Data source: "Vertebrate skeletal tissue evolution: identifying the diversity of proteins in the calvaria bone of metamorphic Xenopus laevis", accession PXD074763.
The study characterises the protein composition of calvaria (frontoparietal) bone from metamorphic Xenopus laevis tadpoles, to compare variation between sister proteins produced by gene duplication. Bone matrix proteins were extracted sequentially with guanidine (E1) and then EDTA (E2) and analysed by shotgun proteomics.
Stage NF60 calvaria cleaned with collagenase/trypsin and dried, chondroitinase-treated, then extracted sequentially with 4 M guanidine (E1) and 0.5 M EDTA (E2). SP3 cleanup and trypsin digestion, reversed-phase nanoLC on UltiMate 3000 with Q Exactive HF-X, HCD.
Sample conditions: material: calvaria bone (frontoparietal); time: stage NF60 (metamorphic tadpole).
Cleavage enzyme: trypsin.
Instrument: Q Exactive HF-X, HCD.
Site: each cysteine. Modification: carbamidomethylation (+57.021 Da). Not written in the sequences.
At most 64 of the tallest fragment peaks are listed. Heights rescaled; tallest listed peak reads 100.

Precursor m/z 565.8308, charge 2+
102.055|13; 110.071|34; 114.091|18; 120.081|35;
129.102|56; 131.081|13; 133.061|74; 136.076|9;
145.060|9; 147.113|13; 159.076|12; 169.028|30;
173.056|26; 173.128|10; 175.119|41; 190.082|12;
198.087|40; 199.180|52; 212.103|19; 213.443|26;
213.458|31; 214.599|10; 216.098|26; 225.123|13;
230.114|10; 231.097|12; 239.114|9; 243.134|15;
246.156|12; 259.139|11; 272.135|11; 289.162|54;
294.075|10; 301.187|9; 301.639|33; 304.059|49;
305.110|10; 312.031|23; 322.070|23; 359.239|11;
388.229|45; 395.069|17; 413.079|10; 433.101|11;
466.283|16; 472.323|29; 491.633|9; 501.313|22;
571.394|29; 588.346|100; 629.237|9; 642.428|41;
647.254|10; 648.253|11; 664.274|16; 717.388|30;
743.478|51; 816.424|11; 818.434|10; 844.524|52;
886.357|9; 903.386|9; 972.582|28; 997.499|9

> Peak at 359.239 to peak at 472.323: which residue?
The residue matching the gap of 113.084 is leucine or isoleucine (L/I), residue mass 113.084.

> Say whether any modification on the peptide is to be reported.
Negative.

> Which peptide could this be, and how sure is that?
ASGATTAVLIAR
P(correct): 0.99

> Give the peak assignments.
a2 131.081
b2 159.076
y1 175.119
b3-H2O 198.087
internal GAT-H2O 212.103
b3 216.098
internal GAT 230.114
y2 246.156
y3 359.239
y4 472.323
y5 571.394
y6 642.428
y7 743.478
y8 844.524
y10 972.582

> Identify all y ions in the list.
y1, y2, y3, y4, y5, y6, y7, y8 and y10.

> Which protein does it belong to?
Serpin peptidase inhibitor, clade E (Nexin, plasminogen activator inhibitor type 1), member 2 S homeolog precursor (serpine2.S, Q6DD81), residues 351 to 362 (other genes whose proteins hold it: 1).

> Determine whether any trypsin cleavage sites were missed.
There are none.

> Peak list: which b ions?
b2 and b3.